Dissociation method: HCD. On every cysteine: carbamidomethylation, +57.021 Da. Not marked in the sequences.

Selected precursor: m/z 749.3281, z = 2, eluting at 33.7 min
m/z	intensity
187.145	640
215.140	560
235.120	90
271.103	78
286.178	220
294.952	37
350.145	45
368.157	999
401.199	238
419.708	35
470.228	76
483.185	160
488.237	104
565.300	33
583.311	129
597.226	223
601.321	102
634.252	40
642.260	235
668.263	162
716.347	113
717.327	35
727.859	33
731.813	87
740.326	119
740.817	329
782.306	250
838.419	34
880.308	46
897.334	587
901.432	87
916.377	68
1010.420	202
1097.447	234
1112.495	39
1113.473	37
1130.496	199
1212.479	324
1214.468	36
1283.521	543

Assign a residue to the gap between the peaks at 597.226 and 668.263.
Here the gap is 71.037, a match for alanine (A) with its residue mass of 71.037.

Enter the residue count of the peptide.
Number of residues: 14.

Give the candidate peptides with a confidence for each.
TLADSLDNANDPHD
Confidence in the match: confident

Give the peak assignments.
368.157 [y3] | 187.145 [a2] | 897.334 [y8] | 215.140 [b2] | 1283.521 [y12] | 740.817 [parent-17^2] | 1212.479 [y11] | 782.306 [y7] | 401.199 [b4] | 642.260 [y12^2] | 1097.447 [y10] | 597.226 [y5] | 286.178 [b3] | 1010.420 [y9] | 1130.496 [b11] | 668.263 [y6] | 483.185 [y4] | 583.311 [b6-18] | 740.326 [parent-18^2] | 716.347 [b7] | 488.237 [b5] | 601.321 [b6] | 235.120 [int. PH] | 901.432 [b9] | 271.103 [y2] | 470.228 [b5-18] | 880.308 [y8-17] | 350.145 [y3-18] | 1112.495 [b11-18] | 1113.473 [b11-17]

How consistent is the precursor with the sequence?
m/z calculated: 749.3262. Resulting error: +2.5 ppm.